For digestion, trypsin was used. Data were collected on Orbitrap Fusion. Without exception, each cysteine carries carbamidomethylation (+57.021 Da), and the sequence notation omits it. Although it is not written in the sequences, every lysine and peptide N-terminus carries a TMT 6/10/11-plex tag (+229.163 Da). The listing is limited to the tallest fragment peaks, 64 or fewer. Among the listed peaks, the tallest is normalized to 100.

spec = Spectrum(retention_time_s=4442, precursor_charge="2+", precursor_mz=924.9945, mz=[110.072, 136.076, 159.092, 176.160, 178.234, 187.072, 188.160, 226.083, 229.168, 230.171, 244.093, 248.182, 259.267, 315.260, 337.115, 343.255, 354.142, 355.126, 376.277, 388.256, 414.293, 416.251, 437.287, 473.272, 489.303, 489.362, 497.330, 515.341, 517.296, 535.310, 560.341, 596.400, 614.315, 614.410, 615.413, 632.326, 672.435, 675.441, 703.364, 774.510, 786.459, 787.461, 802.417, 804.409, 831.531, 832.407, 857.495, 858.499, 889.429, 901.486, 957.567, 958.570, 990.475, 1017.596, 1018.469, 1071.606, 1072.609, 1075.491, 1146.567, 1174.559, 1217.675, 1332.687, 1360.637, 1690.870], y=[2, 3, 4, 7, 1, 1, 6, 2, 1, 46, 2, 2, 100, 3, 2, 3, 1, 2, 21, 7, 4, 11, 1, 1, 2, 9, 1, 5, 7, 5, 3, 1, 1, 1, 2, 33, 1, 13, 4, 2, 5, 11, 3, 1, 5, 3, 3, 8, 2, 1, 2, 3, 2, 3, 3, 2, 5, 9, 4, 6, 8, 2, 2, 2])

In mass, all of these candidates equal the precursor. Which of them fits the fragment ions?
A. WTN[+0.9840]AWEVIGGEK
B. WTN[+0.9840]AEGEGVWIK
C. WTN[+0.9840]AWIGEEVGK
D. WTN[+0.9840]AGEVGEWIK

B

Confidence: confident, 99%
Peak labels: 230.171 is tag ion | 632.326 is b(3) | 376.277 is y(1) | 675.441 is y(3) | 416.251 is b(1) | 489.362 is y(2) | 1075.491 is b(8) | 1217.675 is y(9) | 388.256 is a(1) | 517.296 is b(2) | 1174.559 is b(9) | 831.531 is y(5) | 159.092 is imm(W) | 1146.567 is a(9) | 703.364 is b(4) | 1018.469 is b(7) | 1017.596 is y(7) | 832.407 is b(5) | 489.303 is a(2) | 990.475 is a(7) | 774.510 is y(4) | 889.429 is b(6) | 1360.637 is b(10) | 244.093 is int(GEG) | 226.083 is int(GEG-H2O) | 614.315 is b(3)-H2O | 804.409 is a(5)